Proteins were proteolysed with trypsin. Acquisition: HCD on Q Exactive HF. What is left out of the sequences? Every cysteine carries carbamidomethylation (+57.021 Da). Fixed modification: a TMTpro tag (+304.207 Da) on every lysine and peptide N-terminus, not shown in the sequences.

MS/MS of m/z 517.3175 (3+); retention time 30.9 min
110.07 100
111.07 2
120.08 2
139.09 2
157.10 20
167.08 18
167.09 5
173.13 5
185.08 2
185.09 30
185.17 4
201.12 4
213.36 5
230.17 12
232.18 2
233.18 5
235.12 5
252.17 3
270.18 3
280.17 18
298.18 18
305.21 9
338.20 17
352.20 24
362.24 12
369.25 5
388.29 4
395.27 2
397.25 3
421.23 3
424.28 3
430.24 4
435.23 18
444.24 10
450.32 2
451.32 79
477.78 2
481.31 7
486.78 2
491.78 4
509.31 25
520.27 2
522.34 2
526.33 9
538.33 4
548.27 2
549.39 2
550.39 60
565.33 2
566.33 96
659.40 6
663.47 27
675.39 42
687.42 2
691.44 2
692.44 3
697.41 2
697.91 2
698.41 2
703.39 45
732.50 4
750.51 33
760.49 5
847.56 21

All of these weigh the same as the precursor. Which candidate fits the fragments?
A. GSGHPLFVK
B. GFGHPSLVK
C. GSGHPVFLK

Result: B, GFGHPSLVK. Matched b and y fragment ions: 3 for A, 12 for B and 2 for C.

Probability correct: 99%
Interpreted peaks: immonium H at 110.07, immonium F at 120.08, int. PS-CO at 157.10, int. PS-H2O at 167.08, int. SL-CO at 173.13, int. PS at 185.09, int. SL at 201.12, int. HP at 235.12, int. PSL-H2O at 280.17, int. PSL at 298.18, cleaved tag at 305.21, b4²⁺ at 352.20, b1 at 362.24, int. PSLV at 397.25, y5²⁺ at 424.28, b6-H2O²⁺ at 435.23, b6²⁺ at 444.24, y1 at 451.32, a2 at 481.31, b7-H2O²⁺ at 491.78, b2 at 509.31, a3 at 538.33, y2 at 550.39, b3 at 566.33, y3 at 663.47, a4 at 675.39, b4 at 703.39, y4-H2O at 732.50, y4 at 750.51, y5 at 847.56